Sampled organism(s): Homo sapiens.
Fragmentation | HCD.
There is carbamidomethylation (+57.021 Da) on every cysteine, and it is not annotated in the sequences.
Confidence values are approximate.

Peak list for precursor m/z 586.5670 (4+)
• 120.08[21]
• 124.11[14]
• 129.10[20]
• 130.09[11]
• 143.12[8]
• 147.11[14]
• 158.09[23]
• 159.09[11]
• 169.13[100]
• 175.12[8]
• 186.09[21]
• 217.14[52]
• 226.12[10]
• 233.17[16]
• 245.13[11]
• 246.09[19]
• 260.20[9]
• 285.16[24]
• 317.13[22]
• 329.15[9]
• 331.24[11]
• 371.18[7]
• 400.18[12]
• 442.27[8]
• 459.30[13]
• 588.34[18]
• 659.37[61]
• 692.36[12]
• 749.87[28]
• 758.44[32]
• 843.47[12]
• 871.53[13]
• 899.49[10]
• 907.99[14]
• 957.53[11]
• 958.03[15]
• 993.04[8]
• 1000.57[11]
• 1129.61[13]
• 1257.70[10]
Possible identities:
1) IMNAVEWNKKEELVAEQALK 0.99
Molecular formula: C104H171N27O32S
Theoretical neutral mass: 2342.2304 Da
Matched intensity: 69%
Source protein: eIF5-mimic protein 1 (BZW2, Q9Y6E2)
Organism: Homo sapiens
Neutral mass: 2342.239 Da
Order not fixed by the main ion series: I1-M2, W7-K9
Explained peaks: y1-H2O (129.10), y1-NH3 (130.09), y1 (147.11), internal-NA-CO (158.09), W immonium (159.09), internal-NA (186.09), a2 (217.14), b2 (245.13), internal-MN (246.09), y2 (260.20), internal-NAV (285.16), internal-MNA (317.13), internal-AEQ (329.15), y3 (331.24), internal-AEQA (400.18), y4-NH3 (442.27), y4 (459.30), y5 (588.34), y6 (659.37), y7 (758.44), y14^2 (843.47), y8 (871.53), y15^2 (907.99), y16^2 (957.53), y16^2 M+1 (958.03), y17^2 (993.04), y9 (1000.57), y10 (1129.61), y11 (1257.70)